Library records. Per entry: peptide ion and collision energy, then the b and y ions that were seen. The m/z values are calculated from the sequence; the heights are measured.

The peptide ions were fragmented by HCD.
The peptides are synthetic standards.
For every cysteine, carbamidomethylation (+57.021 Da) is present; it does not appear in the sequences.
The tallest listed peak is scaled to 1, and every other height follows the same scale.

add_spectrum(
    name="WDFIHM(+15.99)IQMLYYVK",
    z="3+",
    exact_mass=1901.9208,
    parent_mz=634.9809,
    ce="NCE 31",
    mz=[147.11, 246.18, 302.11, 409.24, 572.31, 671.34, 685.39, 816.43, 858.93, 944.49, 1057.58],
    I=[0.80, 0.29, 0.23, 0.30, 0.27, 0.24, 0.27, 0.68, 1.00, 0.28, 0.29],
    annotation=["y1", "y2", "b2", "y3", "y4", "y10 2+", "y5", "y6", "y13 2+", "y7", "y8"]
)

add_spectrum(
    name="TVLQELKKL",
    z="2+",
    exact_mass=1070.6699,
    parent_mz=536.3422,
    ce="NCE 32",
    mz=[132.10, 201.12, 260.20, 314.21, 379.74, 388.29, 436.28, 442.27, 470.79, 485.82, 501.38, 571.31, 630.42, 684.39, 758.48, 812.49, 871.56, 940.58, 970.63],
    I=[0.07, 0.99, 0.29, 0.11, 0.12, 0.23, 0.60, 0.03, 0.03, 0.15, 0.14, 0.08, 0.29, 0.03, 0.41, 0.01, 1.00, 0.02, 0.03],
    annotation=["y1", "b2", "y2", "b3", "y6 2+", "y3", "y7 2+", "b4", "b8 2+", "y8 2+", "y4", "b5", "y5", "b6", "y6", "b7", "y7", "b8", "y8"]
)

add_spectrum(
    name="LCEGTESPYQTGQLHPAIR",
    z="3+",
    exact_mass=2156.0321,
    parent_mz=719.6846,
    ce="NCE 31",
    mz=[175.12, 274.12, 288.20, 297.18, 353.72, 359.24, 403.16, 417.75, 446.26, 456.29, 460.19, 496.79, 560.81, 561.23, 593.35, 642.35, 690.28, 690.87, 706.44, 734.39, 777.31, 798.91, 834.49, 849.43, 877.94, 891.52, 942.47, 992.56, 1022.48, 1037.42, 1120.62, 1165.48, 1283.69, 1380.74, 1467.77],
    I=[0.16, 0.66, 0.04, 0.04, 0.01, 0.04, 0.13, 0.01, 0.05, 1.00, 0.04, 0.07, 0.07, 0.01, 0.34, 0.07, 0.02, 0.65, 0.14, 0.41, 0.02, 0.13, 0.05, 0.07, 0.28, 0.21, 0.29, 0.23, 0.05, 0.01, 0.10, 0.01, 0.04, 0.13, 0.03],
    annotation=["y1", "b2", "y2", "y5 2+", "y6 2+", "y3", "b3", "y7 2+", "y8 2+", "y4", "b4", "y9 2+", "y10 2+", "b5", "y5", "y11 2+", "b6", "y12 2+", "y6", "y13 2+", "b7", "y14 2+", "y7", "y15 2+", "y16 2+", "y8", "y17 2+", "y9", "y18 2+", "b9", "y10", "b10", "y11", "y12", "y13"]
)

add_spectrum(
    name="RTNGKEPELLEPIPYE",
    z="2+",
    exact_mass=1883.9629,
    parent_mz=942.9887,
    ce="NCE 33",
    mz=[148.06, 311.12, 408.18, 513.27, 569.81, 634.34, 682.86, 686.36, 739.40, 912.45, 1025.54, 1138.62, 1267.66, 1477.80],
    I=[0.08, 0.32, 1.00, 0.05, 0.07, 0.08, 0.32, 0.14, 0.15, 0.14, 0.09, 0.09, 0.32, 0.36],
    annotation=["y1", "y2", "y3", "b9 2+", "b10 2+", "b11 2+", "b12 2+", "b6", "b13 2+", "b8", "b9", "b10", "b11", "b13"]
)

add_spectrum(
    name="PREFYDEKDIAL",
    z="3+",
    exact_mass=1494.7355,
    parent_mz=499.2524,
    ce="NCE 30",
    mz=[132.10, 203.14, 254.16, 265.64, 383.20, 404.68, 530.27, 533.25, 559.34, 590.77, 647.31, 682.83, 688.39, 693.34, 803.41, 808.36, 937.41, 1065.50, 1180.53],
    I=[1.00, 0.29, 0.08, 0.04, 0.09, 0.13, 0.38, 0.08, 0.08, 0.88, 0.48, 0.23, 0.05, 0.19, 0.14, 0.34, 0.18, 0.07, 0.05],
    annotation=["y1", "y2", "b2", "b4 2+", "b3", "b6 2+", "b4", "b8 2+", "y5", "b9 2+", "b10 2+", "b11 2+", "y6", "b5", "y7", "b6", "b7", "b8", "b9"]
)

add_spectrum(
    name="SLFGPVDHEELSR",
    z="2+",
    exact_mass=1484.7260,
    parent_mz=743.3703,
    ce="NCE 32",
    mz=[175.12, 201.12, 262.15, 348.19, 375.24, 385.69, 405.21, 443.21, 492.74, 504.28, 541.27, 569.78, 633.32, 643.31, 699.85, 770.38, 885.41, 984.47, 1081.53, 1111.51, 1138.55, 1224.59, 1285.62],
    I=[0.15, 0.40, 0.09, 0.06, 0.11, 0.06, 0.04, 0.10, 0.03, 0.12, 0.65, 1.00, 0.16, 0.86, 0.05, 0.53, 0.40, 0.11, 0.42, 0.03, 0.54, 0.03, 0.25],
    annotation=["y1", "b2", "y2", "b3", "y3", "y6 2+", "b4", "y7 2+", "y8 2+", "y4", "y9 2+", "y10 2+", "y5", "y11 2+", "y12 2+", "y6", "y7", "y8", "y9", "b10", "y10", "b11", "y11"]
)

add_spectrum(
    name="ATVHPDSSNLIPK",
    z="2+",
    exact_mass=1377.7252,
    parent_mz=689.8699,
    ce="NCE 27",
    mz=[147.11, 173.09, 244.17, 357.25, 409.22, 455.21, 485.76, 506.27, 511.75, 554.29, 568.29, 603.83, 616.82, 621.30, 654.35, 758.44, 795.36, 873.47, 909.41, 970.52, 1022.49, 1107.58, 1135.57],
    I=[0.04, 0.01, 1.00, 0.04, 0.28, 0.03, 0.01, 0.01, 0.06, 0.22, 0.01, 0.04, 0.01, 0.02, 0.02, 0.03, 0.01, 0.02, 0.12, 0.45, 0.26, 0.08, 0.67],
    annotation=["y1", "b2", "y2", "y3", "b4", "b9 2+", "y9 2+", "b5", "b10 2+", "y10 2+", "b11 2+", "y11 2+", "b12 2+", "b6", "y12 2+", "y7", "b8", "y8", "b9", "y9", "b10", "y10", "b11"]
)

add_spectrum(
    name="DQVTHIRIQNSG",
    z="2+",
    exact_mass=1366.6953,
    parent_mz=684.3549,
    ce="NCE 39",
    mz=[163.07, 244.09, 277.11, 343.16, 405.17, 425.73, 444.21, 462.75, 482.27, 513.28, 518.26, 546.30, 581.27, 603.32, 674.36, 694.35, 787.44, 850.45, 924.50, 963.54, 1025.55, 1091.60, 1124.62],
    I=[0.07, 1.00, 0.02, 0.09, 0.02, 0.06, 0.04, 0.09, 0.01, 0.04, 0.01, 0.02, 0.05, 0.02, 0.23, 0.03, 0.28, 0.06, 0.35, 0.01, 0.45, 0.02, 0.16],
    annotation=["y2", "b2", "y3", "b3", "y4", "b7 2+", "b4", "y8 2+", "b8 2+", "y9 2+", "y5", "b9 2+", "b5", "b10 2+", "y6", "b6", "y7", "b7", "y8", "b8", "y9", "b9", "y10"]
)

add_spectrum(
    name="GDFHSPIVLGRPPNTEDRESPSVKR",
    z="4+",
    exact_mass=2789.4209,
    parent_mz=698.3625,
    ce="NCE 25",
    mz=[175.12, 457.18, 479.78, 537.29, 544.22, 590.32, 646.68, 673.40, 709.36, 749.74, 778.76, 806.41, 824.44, 859.44, 872.78, 1151.56],
    I=[0.21, 0.26, 0.12, 0.24, 0.31, 0.08, 0.06, 0.18, 0.22, 1.00, 0.95, 0.16, 0.16, 0.12, 0.08, 0.45],
    annotation=["y1", "b4", "y8 2+", "y9 2+", "b5", "b11 2+", "y17 3+", "y6", "y12 2+", "y20 3+", "y21 3+", "y14 2+", "y22 3+", "b16 2+", "b24 3+", "b21 2+"]
)

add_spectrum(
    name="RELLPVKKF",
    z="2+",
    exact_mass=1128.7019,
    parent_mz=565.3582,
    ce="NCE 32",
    mz=[166.09, 294.18, 422.28, 482.82, 512.32, 618.40, 708.44, 836.54],
    I=[0.17, 0.42, 0.09, 0.37, 0.25, 0.04, 0.60, 1.00],
    annotation=["y1", "y2", "y3", "b8 2+", "b4", "y5", "b6", "b7"]
)

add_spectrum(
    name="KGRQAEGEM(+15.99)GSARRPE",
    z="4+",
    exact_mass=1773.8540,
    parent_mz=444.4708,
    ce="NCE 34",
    mz=[148.06, 186.12, 235.65, 245.11, 271.16, 314.68, 335.69, 358.20, 364.20, 386.71, 401.21, 428.72, 460.22, 510.92, 524.75, 530.59, 543.27, 549.59, 553.26, 617.78, 765.88],
    I=[0.11, 0.03, 0.02, 0.08, 0.03, 0.02, 0.04, 0.02, 0.02, 0.15, 0.10, 0.57, 0.14, 0.05, 0.03, 0.05, 0.15, 1.00, 0.49, 0.10, 0.04],
    annotation=["y1", "b2", "b4 2+", "y2", "b5 2+", "y5 2+", "b6 2+", "y6 2+", "b7 2+", "y7 2+", "y3", "b8 2+", "y8 2+", "b14 3+", "y9 2+", "y14 3+", "b15 3+", "y15 3+", "y10 2+", "y11 2+", "b14 2+"]
)

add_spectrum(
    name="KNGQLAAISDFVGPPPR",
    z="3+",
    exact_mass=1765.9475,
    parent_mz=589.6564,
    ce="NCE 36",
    mz=[175.12, 233.64, 262.15, 272.17, 300.17, 306.68, 342.20, 369.22, 398.74, 428.23, 442.25, 466.28, 523.30, 541.31, 612.35, 622.37, 683.38, 769.44, 796.47, 883.50, 884.46, 971.49, 998.53, 1084.58, 1145.59],
    I=[0.06, 0.11, 0.01, 0.06, 0.01, 0.01, 0.03, 0.20, 0.01, 0.03, 0.01, 0.44, 1.00, 0.05, 0.09, 0.25, 0.29, 0.09, 0.09, 0.01, 0.05, 0.11, 0.23, 0.01, 0.05],
    annotation=["y1", "y4 2+", "y5 2+", "y2", "b3", "b6 2+", "b7 2+", "y3", "b8 2+", "b4", "b9 2+", "y4", "y5", "b5", "b6", "y6", "b7", "y7", "b8", "b9", "y8", "y9", "b10", "y10", "b11"]
)